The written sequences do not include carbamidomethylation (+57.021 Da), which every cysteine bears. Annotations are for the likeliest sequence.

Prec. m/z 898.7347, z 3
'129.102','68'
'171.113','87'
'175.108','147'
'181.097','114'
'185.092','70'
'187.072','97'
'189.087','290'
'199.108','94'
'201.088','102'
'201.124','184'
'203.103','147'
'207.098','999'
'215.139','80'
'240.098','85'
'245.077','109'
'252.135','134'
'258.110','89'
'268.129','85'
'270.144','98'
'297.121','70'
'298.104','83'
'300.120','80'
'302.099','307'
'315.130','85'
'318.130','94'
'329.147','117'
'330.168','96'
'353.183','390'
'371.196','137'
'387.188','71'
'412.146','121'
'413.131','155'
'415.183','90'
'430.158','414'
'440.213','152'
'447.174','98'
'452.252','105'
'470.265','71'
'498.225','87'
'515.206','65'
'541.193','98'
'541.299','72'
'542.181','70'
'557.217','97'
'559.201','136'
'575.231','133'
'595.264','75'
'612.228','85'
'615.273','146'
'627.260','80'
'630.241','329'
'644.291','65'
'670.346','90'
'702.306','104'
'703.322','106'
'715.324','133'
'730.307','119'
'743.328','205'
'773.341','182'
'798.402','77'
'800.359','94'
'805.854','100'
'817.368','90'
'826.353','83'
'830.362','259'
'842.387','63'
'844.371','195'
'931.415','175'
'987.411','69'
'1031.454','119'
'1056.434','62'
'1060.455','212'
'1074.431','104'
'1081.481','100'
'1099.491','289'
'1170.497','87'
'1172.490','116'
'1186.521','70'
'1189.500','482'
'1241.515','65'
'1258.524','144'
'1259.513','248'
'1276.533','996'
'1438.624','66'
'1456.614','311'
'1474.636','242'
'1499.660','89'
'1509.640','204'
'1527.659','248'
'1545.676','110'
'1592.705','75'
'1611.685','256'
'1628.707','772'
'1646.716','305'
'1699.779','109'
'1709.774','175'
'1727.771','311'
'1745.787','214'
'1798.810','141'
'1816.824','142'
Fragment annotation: {"y2": 207.098, "b2": 203.103, "b3": 318.130, "b4": 447.174, "b6": 575.231, "b7": 703.322, "b8": 817.368, "b9": 931.415, "b10": 1060.455, "b11": 1189.500, "b12": 1276.533, "b14": 1474.636, "b15": 1545.676, "b15^2": 773.341, "b16": 1646.716, "b17": 1745.787, "b18": 1816.824, "y2-H2O": 189.087, "y10-NH3": 1031.454, "b2-H2O": 185.092, "b3-H2O": 300.120, "b6-H2O": 557.217, "b12-H2O": 1258.524, "b12-NH3": 1259.513, "b14-H2O": 1456.614, "b15-H2O": 1527.659, "b16-H2O": 1628.707, "b17-H2O": 1727.771, "b18-H2O": 1798.810, "a2": 175.108, "int VA": 171.113, "int PT-H2O": 181.097, "int EG": 187.072, "int PT": 199.108, "int AE": 201.088, "int TV": 201.124, "int IT": 215.139, "int EQ-H2O": 240.098, "int DE": 245.077, "int PTA-H2O": 252.135, "int EQ": 258.110, "int PTA": 270.144, "int EQG-H2O": 297.121, "int DEG": 302.099, "int EQG": 315.130, "int AEQ": 329.147, "int DIT": 330.168, "int PTAT": 371.196, "int ESPT": 415.183, "int QGED": 430.158, "int PTATV": 470.265, "int PTATVA": 541.299}
Assignment: TTDEGAKNNEESPTATVAEQGEDITS [0.99]
Mods: none | Precursor error: +1.3 ppm | Explained intensity: 64% | Backbone bonds with an ion: 16 of 25 | Observed mass: 2693.182 Da | Stretches of unproven order: G5-A6, P13-T14, E19-I24, T25-S26

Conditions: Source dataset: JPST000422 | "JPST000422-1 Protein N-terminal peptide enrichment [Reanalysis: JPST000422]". The enzyme used for digestion was trypsin. The data come from Orbitrap Fusion Lumos.